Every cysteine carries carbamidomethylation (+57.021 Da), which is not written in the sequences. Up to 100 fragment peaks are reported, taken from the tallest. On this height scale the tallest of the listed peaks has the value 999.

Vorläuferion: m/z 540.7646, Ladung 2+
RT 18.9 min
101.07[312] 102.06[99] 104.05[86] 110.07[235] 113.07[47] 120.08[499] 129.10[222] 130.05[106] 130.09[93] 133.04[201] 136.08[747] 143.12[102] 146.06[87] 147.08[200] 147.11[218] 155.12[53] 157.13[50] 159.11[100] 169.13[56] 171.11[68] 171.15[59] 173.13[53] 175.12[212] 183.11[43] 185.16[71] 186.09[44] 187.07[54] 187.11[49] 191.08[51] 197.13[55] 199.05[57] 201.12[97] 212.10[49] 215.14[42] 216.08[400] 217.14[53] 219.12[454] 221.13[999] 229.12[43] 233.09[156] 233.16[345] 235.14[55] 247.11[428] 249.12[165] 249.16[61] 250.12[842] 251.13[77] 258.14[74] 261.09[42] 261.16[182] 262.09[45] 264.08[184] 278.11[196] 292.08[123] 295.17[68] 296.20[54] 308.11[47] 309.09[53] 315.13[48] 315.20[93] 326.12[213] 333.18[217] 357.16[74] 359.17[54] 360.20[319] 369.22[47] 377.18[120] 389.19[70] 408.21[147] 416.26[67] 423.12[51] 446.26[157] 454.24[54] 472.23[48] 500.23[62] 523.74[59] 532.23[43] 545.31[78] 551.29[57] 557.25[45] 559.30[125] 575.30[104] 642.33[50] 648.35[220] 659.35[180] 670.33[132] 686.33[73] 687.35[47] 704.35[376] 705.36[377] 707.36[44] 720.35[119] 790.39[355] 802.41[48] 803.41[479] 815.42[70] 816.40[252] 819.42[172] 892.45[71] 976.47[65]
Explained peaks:
102.06: imm(E)
129.10: y1-18
130.09: y1-17
136.08: imm(Y)
147.11: y1
250.12: a2
258.14: y2-18
261.09: b2-17
278.11: b2
333.18: y3
359.17: b3-18
377.18: b3
446.26: y4
575.30: y5
686.33: y6-18
704.35: y6
803.41: y7
Interpretation: NYVEEIGEK
Match confidence: 99%
Mods: none
Theoretical neutral mass: 1079.5135 Da
Mass error: +1.1 ppm
Explained intensity: 27%
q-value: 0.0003
Observed mass: 1079.515 Da
Residues the ladder does not order: N1-Y2, G7-E8

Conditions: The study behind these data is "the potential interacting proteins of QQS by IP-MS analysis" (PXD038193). The biological material was derived from Arabidopsis thaliana. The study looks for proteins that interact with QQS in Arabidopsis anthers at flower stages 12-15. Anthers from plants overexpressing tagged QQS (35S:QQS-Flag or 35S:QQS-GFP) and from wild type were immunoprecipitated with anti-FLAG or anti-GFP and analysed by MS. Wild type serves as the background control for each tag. Recorded for this sample: material: anthers; time: flower stage 12-15; genotype: QQS overexpression (35S:QQS-Flag); extract: anti-FLAG immunoprecipitation. Proteins were subjected to digestion with trypsin. The instrument was LTQ, and the fragmentation method was HCD.